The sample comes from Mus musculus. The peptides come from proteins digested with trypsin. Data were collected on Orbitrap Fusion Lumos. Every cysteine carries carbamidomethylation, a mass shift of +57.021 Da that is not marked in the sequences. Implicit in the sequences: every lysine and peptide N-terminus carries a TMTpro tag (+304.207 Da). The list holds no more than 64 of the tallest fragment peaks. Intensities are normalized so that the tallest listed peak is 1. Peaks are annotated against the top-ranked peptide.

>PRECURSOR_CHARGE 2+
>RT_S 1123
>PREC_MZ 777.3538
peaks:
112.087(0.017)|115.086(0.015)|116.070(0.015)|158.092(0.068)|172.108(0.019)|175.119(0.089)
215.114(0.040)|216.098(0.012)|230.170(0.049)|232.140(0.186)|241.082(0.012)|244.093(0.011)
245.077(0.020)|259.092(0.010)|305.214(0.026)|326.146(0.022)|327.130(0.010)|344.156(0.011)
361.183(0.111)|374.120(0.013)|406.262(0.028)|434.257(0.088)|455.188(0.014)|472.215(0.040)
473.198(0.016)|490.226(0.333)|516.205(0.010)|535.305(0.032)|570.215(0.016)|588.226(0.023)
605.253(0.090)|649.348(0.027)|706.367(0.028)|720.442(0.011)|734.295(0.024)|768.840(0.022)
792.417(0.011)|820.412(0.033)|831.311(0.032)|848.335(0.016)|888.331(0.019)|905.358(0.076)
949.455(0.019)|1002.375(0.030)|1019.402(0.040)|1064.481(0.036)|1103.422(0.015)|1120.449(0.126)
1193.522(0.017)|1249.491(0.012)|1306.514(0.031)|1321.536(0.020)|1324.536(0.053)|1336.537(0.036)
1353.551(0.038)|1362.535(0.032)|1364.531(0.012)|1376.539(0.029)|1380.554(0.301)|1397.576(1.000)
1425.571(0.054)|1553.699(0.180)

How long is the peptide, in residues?
The peptide is 11 residues long.

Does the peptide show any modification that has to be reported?
The answer is no.

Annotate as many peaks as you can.
mz,ion
490.226,y4
232.140,y2
1553.699,parent
1120.449,y10
361.183,y3
605.253,y5
175.119,y1
434.257,b1
905.358,y8
158.092,y1-NH3
215.114,y2-NH3
1019.402,y9
472.215,y4-H2O
1064.481,b7
820.412,b5
831.311,y7-NH3
535.305,b2
1002.375,y9-NH3
706.367,b4
406.262,a1
649.348,b3
305.214,whole tag
734.295,y6
588.226,y5-NH3
768.840,parent-NH3(2+)
245.077,internal ED
949.455,b6
888.331,y8-NH3
112.087,immonium R-NH3
1193.522,b8
848.335,y7
473.198,y4-NH3
1103.422,y10-NH3
374.120,internal EDE
241.082,internal EE-H2O
216.098,internal TN
244.093,internal NE
344.156,y3-NH3
792.417,a5
259.092,internal EE

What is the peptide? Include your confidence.
ETNGNEDEEGR
Match confidence: 99%

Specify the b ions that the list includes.
b1, b2, b3, b4, b5, b6, b7 and b8.

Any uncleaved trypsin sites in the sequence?
Zero missed sites.

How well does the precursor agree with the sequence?
From the calculated m/z, 777.3536, an error of +0.3 ppm follows.

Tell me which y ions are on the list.
y1, y2, y3, y4, y5, y6, y7, y8, y9 and y10.